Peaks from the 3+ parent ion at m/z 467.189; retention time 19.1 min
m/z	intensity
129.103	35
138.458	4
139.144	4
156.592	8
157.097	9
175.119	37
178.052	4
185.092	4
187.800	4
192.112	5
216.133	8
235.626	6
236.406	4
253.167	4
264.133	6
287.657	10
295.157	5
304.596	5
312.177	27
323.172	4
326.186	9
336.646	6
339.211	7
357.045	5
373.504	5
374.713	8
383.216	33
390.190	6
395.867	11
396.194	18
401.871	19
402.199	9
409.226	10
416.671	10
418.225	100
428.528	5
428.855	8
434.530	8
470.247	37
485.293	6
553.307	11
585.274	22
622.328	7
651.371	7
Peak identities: 175.119 is y1 | 312.177 is y2 | 156.592 is y2²⁺ | 383.216 is y3 | 192.112 is y3²⁺ | 470.247 is y4 | 235.626 is y4²⁺ | 585.274 is y5 | 253.167 is b2-NH3 | 339.211 is b3-H3PO4 | 416.671 is b7-H3PO4²⁺ | 434.530 is parent-H3PO4³⁺
Hits:
- LRS(ph)PS(ph)NDSAHR (99%)
Formula: C49H84N20O24P2; Calculated mass: 1398.5443 Da; Bond coverage: 5 of 10; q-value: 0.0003; Protein's organism: Homo sapiens; Neutral mass: 1398.545 Da; Residues whose order the peaks leave open: L1-N6

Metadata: In terms of species, the sample is from Homo sapiens. Sample conditions: material: cancer cell line. The enzyme used for digestion was trypsin. Note that the instrument was Q Exactive Plus.